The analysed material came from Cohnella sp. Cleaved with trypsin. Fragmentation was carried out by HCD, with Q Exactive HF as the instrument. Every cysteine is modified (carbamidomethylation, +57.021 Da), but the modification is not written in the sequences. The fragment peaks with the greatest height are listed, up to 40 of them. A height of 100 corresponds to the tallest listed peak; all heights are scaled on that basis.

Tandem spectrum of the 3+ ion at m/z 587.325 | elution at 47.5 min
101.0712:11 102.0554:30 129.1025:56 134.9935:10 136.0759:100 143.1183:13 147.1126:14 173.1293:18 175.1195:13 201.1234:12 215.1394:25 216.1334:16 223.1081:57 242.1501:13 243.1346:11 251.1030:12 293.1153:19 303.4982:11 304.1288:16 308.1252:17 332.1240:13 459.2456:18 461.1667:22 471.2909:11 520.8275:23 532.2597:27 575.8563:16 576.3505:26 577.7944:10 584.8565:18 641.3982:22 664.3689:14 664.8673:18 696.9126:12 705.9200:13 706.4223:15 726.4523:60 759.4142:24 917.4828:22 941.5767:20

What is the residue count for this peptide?
Length: 15 residues.

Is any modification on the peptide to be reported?
Modifications to report: none.

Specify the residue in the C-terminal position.
R (arginine).

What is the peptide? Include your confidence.
EGYELQVSKPEVILR
Probability: 0.99

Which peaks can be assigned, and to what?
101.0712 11 immonium Q
102.0554 30 a1
129.1025 56 ?
134.9935 10 ?
136.0759 100 immonium Y
143.1183 13 ?
147.1126 14 ?
173.1293 18 ?
175.1195 13 y1
201.1234 12 ?
215.1394 25 int. EL-28
216.1334 16 int. SK
223.1081 57 ?
242.1501 13 int. LQ
243.1346 11 int. EL
251.1030 12 ?
293.1153 19 int. YE
303.4982 11 ?
304.1288 16 ?
308.1252 17 ?
332.1240 13 b3-18
459.2456 18 ?
461.1667 22 b4-18
471.2909 11 y8(2+)
520.8275 23 y9(2+)
532.2597 27 ?
575.8563 16 y10-18(2+)
576.3505 26 ?
577.7944 10 ?
584.8565 18 y10(2+)
641.3982 22 y11(2+)
664.3689 14 ?
664.8673 18 ?
696.9126 12 y12-18(2+)
705.9200 13 y12(2+)
706.4223 15 y12(2+) iso1
726.4523 60 y6
759.4142 24 ?
917.4828 22 ?
941.5767 20 y8

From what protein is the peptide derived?
Large ribosomal subunit assembly factor BipA (typA, A0ABT6TIC8, Cohnella hashimotonis), residues 377 to 391.